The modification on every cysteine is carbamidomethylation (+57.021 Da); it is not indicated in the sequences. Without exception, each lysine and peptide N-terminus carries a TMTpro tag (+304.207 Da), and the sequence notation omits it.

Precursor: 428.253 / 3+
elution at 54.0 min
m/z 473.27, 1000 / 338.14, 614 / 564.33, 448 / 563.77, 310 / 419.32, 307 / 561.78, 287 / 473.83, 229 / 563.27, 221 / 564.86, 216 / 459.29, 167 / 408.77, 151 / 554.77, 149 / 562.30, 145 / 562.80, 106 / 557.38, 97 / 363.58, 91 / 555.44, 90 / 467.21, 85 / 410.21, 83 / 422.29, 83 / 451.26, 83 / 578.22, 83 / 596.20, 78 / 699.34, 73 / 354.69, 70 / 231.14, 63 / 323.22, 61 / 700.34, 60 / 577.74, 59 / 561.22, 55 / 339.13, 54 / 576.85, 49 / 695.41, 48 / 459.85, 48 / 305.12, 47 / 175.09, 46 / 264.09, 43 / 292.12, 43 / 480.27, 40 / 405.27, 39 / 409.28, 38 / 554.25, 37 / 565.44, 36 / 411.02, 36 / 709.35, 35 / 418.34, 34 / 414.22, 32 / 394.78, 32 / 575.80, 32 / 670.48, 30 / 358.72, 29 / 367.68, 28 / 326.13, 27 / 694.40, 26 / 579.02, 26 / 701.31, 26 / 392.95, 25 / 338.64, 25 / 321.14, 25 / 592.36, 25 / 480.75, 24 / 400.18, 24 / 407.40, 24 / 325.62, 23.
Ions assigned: 175.09 (y1) | 338.14 (y2) | 467.21 (y3) | 596.20 (y4) | 709.35 (y5) | 408.77 (b4^2) | 473.27 (b5^2) | 554.77 (b6^2) | 557.38 (b2-NH3) | 422.29 (precursor-H2O^3)
Match: RLLEEYR (confidence 0.99)
Calculated monoisotopic mass: 1281.7366 Da | Matched intensity: 35% | Backbone bonds with an ion: 5 of 6 | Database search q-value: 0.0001

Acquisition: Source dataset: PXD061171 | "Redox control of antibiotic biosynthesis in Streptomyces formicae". organism=Streptomyces formicae. Experimental condition: material: whole-cell biomass; medium: SFM agar; time: 5 days growth. The proteins were cleaved with trypsin. Acquired on Orbitrap Eclipse with CID. Fragment m/z values are accurate only to about 0.5.